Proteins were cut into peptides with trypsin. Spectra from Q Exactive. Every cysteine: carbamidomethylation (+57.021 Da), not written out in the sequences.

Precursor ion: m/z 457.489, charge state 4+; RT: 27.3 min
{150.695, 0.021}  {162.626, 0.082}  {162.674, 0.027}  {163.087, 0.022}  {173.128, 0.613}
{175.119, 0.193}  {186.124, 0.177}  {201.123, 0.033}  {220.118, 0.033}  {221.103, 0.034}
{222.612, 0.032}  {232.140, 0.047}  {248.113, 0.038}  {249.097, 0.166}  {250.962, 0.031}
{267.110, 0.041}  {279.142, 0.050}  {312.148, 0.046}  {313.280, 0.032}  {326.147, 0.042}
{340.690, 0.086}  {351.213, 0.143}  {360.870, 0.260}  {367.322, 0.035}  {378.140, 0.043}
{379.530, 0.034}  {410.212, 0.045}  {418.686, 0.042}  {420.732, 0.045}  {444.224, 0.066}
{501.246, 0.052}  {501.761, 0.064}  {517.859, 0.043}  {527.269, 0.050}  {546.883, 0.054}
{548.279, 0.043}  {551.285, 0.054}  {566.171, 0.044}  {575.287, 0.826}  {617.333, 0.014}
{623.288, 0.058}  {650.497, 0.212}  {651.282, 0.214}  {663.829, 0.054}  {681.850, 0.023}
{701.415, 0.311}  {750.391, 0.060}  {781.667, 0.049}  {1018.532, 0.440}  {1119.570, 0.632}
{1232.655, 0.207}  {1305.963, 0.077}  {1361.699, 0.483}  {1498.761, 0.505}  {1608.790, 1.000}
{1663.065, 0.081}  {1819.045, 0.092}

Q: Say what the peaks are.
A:
y1 +R	175.119
y4 +ERD	575.287
y8	1018.532
y9 +T	1119.570
y10 +I	1232.655
y11 +E	1361.699
y12 +H	1498.761
b2 +SI	201.123
y4-H2O^2+	279.142
y9-H2O^2+	551.285
y13-H2O	1608.790
a2	173.128
internal HE-H2O	249.097
internal HE	267.110

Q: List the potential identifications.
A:
* SIQHEITSLKDERDR (confidence 99%)

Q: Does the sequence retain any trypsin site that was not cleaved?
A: Cleavage was missed after K10 and R13, for a total of 2.

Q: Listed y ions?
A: y1, y4, y8, y9, y10, y11 and y12.

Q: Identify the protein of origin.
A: Plectin (pleca, A0A6P6RKJ3, Carassius auratus), residues 6 to 20.

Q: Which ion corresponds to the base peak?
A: m/z 1608.790 corresponds to y13-H2O, i.e. the last 13 residues (QHEITSLKDERDR), charge 1+ after loss of water.